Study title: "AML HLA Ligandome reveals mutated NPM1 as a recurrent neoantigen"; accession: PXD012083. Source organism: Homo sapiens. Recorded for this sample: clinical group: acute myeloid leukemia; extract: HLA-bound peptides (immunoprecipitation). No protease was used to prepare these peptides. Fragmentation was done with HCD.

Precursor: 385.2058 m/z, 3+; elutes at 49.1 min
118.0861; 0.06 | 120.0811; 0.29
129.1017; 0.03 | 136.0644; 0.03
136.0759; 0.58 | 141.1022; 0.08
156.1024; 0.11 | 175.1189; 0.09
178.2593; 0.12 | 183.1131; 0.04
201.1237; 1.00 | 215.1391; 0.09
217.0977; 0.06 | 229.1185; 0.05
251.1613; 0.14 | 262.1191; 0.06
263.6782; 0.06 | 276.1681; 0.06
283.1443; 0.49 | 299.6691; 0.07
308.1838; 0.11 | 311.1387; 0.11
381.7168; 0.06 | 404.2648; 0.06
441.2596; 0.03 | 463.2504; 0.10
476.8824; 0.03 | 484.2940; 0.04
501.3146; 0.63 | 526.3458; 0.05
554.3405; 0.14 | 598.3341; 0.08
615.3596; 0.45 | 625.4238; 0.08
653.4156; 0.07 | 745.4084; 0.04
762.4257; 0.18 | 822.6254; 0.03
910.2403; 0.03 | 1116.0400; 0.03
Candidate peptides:
#1 DIYFNPKTR 99%
Elemental formula: C53H80N14O15 | Error: +2.4 ppm | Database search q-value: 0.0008 | Taxon: Homo sapiens | Precursor neutral mass: 1152.596 Da | Order not fixed by the main ion series: D1-I2
Peak labels:
120.0811,immonium F
136.0759,immonium Y
175.1189,y1
201.1237,a2
229.1185,b2
251.1613,y4(2+)
262.1191,int. FN
276.1681,y2
283.1443,int. YF-CO
299.6691,y5-NH3(2+)
308.1838,y5(2+)
311.1387,int. YF
381.7168,y6(2+)
404.2648,y3
463.2504,y7(2+)
484.2940,y4-NH3
501.3146,y4
598.3341,y5-NH3
615.3596,y5
745.4084,y6-NH3
762.4257,y6